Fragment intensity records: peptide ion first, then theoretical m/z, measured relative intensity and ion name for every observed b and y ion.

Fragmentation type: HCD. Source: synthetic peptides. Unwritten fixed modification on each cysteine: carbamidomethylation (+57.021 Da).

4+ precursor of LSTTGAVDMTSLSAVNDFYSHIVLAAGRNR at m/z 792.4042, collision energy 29
201.123 13 b2
302.171 2 b3
379.225 1 y7²⁺
403.219 2 b4
428.759 1 y8²⁺
501.944 2 y13³⁺
531.277 4 b6
540.286 1 y14³⁺
553.831 3 y10²⁺
578.301 5 y15³⁺
597.347 8 y11²⁺
611.324 7 y16³⁺
630.346 4 b7
635.003 4 y17³⁺
664.013 8 y18³⁺
678.878 15 y12²⁺
701.708 4 y19³⁺
730.719 2 y20³⁺
745.373 5 b8
752.413 29 y13²⁺
764.401 4 y21³⁺
808.081 2 y22³⁺
809.926 24 y14²⁺
846.424 4 y23³⁺
866.948 93 y15²⁺
876.413 2 b9
879.446 3 y24³⁺
916.482 65 y16²⁺
952.000 50 y17²⁺
955.815 2 y27³⁺
977.461 3 b10
995.516 100 y18²⁺
1018.508 2 y29³⁺
1052.058 21 y19²⁺
1064.493 3 b11
1095.574 32 y20²⁺
1099.507 1 b21²⁺
1146.098 20 y21²⁺
1211.618 6 y22²⁺
1269.132 16 y23²⁺
1318.666 4 y24²⁺
1382.695 1 y26²⁺

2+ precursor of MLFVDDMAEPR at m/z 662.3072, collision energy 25
175.119 3 y1
245.132 71 b2
272.172 33 y2
392.200 46 b3
401.214 9 y3
472.251 13 y4
491.269 5 b4
540.245 17 y9²⁺
596.787 9 y10²⁺
603.292 13 y5
606.296 5 b5
718.319 24 y6
833.346 87 y7
932.414 71 y8
1079.483 100 y9
1192.567 8 y10

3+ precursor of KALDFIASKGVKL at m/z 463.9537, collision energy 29
132.102 34 y1
200.139 6 b2
260.197 27 y2
272.694 6 y5²⁺
313.223 7 b3
316.211 14 y6²⁺
344.705 3 b6²⁺
351.729 22 y7²⁺
359.265 3 y3
380.224 1 b7²⁺
408.271 6 y8²⁺
416.287 33 y4
428.250 28 b4
481.805 15 y9²⁺
516.298 5 b10²⁺
539.319 17 y10²⁺
544.382 18 y5
565.832 6 b11²⁺
575.319 100 b5
595.861 24 y11²⁺
629.880 20 b12²⁺
631.414 61 y6
688.403 28 b6
702.451 95 y7
759.440 10 b7
815.535 14 y8
846.472 6 b8
962.603 6 y9
974.567 3 b9
1031.588 2 b10
1077.630 11 y10
1130.657 6 b11

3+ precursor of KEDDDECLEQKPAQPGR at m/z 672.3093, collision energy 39
175.119 6 y1
232.140 1 y2
258.145 2 b2
313.174 5 y6²⁺
329.193 22 y3
366.638 1 b6²⁺
373.172 3 b3
377.222 1 y7²⁺
457.252 5 y4
488.199 3 b4
528.289 9 y5
562.315 1 y10²⁺
603.226 6 b5
625.342 100 y6
642.330 1 y11²⁺
706.851 1 y12²⁺
732.268 6 b6
753.437 11 y7
879.392 1 y15²⁺
881.495 9 y8
892.299 7 b7
943.913 1 y16²⁺
1005.383 3 b8
1010.538 8 y9
1123.622 3 y10
1134.426 3 b9
1262.484 1 b10
1283.652 1 y11
1412.695 1 y12

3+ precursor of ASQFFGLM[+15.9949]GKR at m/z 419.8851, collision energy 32
159.076 32 b2
175.119 65 y1
180.621 1 y3²⁺
254.139 15 y4²⁺
287.135 4 b3
303.214 5 y2
310.681 15 y5²⁺
339.192 68 y6²⁺
360.235 53 y3
412.726 86 y7²⁺
486.260 31 y8²⁺
507.271 51 y4
593.805 3 y10²⁺
620.355 15 y5
677.376 100 y6
824.445 38 y7
971.513 10 y8

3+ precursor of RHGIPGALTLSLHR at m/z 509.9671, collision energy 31
175.119 26 y1
309.677 21 b6²⁺
312.178 7 y2
313.193 6 y5²⁺
345.196 52 b7²⁺
363.716 35 y6²⁺
401.738 9 b8²⁺
425.262 6 y3
452.262 20 b9²⁺
464.273 66 b4
512.294 75 y4
532.814 21 y10²⁺
618.347 26 b6
625.378 68 y5
689.384 84 b7
726.426 100 y6
802.468 23 b8
839.510 8 y7
903.516 9 b9